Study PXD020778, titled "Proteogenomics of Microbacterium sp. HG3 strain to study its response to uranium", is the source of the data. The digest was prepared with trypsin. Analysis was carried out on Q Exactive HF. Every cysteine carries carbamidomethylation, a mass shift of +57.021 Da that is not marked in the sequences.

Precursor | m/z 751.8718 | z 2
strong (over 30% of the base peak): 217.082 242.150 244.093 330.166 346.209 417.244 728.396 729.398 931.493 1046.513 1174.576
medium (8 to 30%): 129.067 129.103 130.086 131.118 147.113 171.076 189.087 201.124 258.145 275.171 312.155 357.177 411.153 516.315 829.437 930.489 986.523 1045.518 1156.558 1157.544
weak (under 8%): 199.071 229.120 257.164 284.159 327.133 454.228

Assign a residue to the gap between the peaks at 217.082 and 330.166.
The residue mass of leucine or isoleucine (L/I) is 113.084, which matches the gap of 113.084.

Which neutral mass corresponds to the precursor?
That works out to 1501.729 Da: (m/z − 1.00728) × 2.

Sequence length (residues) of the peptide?
Residues: 14.

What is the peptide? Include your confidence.
TDIQDTTPDVAAQK
How sure: high
Alternatives: nothing close

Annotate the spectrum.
[(129.103, "y_1-H2O"), (130.086, "y_1-NH3"), (147.113, "y_1"), (189.087, "a_2"), (199.071, "b_2-H2O"), (201.124, "DI-CO internal"), (217.082, "b_2"), (229.120, "DI internal"), (242.150, "IQ internal"), (244.093, "QD internal"), (258.145, "y_2-NH3"), (275.171, "y_2"), (312.155, "b_3-H2O"), (330.166, "b_3"), (346.209, "y_3"), (357.177, "DIQ internal"), (417.244, "y_4"), (454.228, "PDVAA internal"), (516.315, "y_5"), (728.396, "y_7"), (829.437, "y_8"), (930.489, "y_9"), (1045.518, "y_10"), (1156.558, "y_11-NH3"), (1157.544, "b_11")]

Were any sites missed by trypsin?
None were missed.

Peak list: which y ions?
y1, y2, y3, y4, y5, y7, y8, y9 and y10.

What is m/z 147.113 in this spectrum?
m/z 147.113 corresponds to y_1, i.e. the last residue (K), charge 1+.